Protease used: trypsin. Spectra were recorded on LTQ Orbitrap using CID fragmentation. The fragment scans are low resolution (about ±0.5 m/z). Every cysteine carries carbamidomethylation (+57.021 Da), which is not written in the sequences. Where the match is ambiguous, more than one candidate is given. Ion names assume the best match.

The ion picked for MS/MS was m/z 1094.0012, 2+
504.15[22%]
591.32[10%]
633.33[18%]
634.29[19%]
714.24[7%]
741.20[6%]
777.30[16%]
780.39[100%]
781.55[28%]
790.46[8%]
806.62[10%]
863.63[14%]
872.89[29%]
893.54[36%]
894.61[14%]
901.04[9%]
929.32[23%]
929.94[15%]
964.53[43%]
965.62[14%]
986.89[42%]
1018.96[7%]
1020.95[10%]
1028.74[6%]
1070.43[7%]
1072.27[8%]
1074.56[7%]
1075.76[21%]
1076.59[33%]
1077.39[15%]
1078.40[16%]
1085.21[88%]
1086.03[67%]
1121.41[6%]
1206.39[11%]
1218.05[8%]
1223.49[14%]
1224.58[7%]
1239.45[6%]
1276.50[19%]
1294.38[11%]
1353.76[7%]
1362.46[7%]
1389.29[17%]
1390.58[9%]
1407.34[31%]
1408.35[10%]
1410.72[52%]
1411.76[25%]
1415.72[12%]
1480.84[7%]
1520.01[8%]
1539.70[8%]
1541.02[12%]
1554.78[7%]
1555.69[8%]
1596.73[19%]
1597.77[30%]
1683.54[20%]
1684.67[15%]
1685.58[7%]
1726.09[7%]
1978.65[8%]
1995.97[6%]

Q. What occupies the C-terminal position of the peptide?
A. Arginine (R).

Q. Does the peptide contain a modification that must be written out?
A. No modifications to list.

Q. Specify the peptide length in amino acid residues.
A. 20 residues long.

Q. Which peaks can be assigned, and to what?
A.
y4+: 504.15
y5+: 633.33
y6+: 780.39
y7+: 893.54
y8+: 964.53
y11+: 1353.76
y12+: 1410.72
y13+: 1539.70
y14+: 1596.73
y15++: 872.89
y16++: 901.04
y17++: 929.94
y18++: 986.89
b6+: 591.32
b8+: 777.30
b12+: 1223.49
b15+: 1554.78
y9-H2O+: 1074.56
y15-H2O++: 863.63
b11-NH3+: 1078.40
b12-NH3+: 1206.39
b13-H2O+: 1276.50
b14-NH3+: 1390.58
b19-NH3+: 1995.97
precursor-H2O++: 1085.21
y6+ isotope: 781.55
y7+ isotope: 894.61
y8+ isotope: 965.62
b12+ isotope: 1224.58
y12+ isotope: 1411.76
b15+ isotope: 1555.69

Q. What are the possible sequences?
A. VDDGGFGEGNFQALFESIER
Certainty: confident

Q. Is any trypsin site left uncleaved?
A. No.